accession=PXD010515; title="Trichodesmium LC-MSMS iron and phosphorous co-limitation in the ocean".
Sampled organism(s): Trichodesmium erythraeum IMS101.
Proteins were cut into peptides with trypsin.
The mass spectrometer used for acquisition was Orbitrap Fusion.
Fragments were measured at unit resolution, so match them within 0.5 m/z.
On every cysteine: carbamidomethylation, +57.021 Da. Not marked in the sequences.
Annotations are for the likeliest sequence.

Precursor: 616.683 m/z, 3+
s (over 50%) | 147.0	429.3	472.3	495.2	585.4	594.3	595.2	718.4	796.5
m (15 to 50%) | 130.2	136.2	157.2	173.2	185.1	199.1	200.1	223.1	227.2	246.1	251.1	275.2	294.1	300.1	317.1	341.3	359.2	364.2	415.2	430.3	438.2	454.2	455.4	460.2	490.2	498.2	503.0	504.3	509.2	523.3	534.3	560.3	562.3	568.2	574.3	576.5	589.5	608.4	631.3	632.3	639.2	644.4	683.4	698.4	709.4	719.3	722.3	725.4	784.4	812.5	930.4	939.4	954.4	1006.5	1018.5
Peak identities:
ion	m/z
b4	495.2
b5	594.3
y5	585.4
y4	472.3
y1	147.0
y7	812.5
b2	251.1
b8	939.4
b6	709.4
y3	359.2
y6	698.4
a2	223.1
y2	246.1
y13-NH3^2+ or y13-H2O^2+	725.4
Potential peptides:
1) HLMLVDDDPNLILLVK (confidence 0.99)
Matched intensity: 24% | Bonds covered: 12 of 15 | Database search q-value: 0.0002 | Taxon: Trichodesmium erythraeum